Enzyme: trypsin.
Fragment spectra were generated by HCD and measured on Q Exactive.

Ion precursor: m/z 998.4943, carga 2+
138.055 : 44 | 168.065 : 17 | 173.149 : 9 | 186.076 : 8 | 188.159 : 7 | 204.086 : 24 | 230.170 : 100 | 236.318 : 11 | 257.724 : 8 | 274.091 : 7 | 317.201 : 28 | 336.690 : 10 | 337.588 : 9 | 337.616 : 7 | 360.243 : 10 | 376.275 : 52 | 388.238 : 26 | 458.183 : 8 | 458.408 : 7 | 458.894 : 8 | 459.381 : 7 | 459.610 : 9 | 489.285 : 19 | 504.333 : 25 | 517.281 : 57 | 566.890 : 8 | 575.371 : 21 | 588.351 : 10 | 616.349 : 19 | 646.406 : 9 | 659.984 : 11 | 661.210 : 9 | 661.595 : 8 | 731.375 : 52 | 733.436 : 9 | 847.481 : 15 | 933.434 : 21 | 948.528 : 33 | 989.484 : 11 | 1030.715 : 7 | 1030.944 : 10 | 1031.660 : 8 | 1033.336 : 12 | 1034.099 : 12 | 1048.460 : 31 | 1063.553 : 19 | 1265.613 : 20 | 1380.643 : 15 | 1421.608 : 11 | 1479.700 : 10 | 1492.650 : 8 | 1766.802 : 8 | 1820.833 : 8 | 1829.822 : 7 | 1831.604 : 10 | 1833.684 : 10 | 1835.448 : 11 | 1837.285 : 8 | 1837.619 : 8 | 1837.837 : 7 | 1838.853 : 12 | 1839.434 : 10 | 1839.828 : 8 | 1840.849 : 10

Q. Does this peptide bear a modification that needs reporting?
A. Yes, list a TMT 6/10/11-plex tag on the N-terminus and a TMT 6/10/11-plex tag on K16.

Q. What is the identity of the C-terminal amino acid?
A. It is lysine (K).

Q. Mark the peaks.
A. whole tag = 230.17, b1 = 317.20, a2 = 360.24, y1 = 376.28, b2 = 388.24, a3 = 489.29, y2 = 504.33, b3 = 517.28, y3 = 575.37, a4 = 588.35, b4 = 616.35, y4 = 646.41, b5 = 731.38, y5 = 733.44, y7 = 847.48, b7 = 933.43, y8 = 948.53, prec-H2O 2+ = 989.48, b8 = 1048.46, y9 = 1063.55, y11 = 1265.61, y12 = 1380.64, b13 = 1421.61, y13 = 1479.70, b14 = 1492.65

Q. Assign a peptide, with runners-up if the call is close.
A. {"[TMT6plex]-SAEVDSDDTGGSAAQK[TMT6plex]": "99%"}

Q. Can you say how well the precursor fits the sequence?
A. The calculated m/z equals 998.4972; accordingly, the error equals -2.9 ppm.

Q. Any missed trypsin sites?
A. Zero.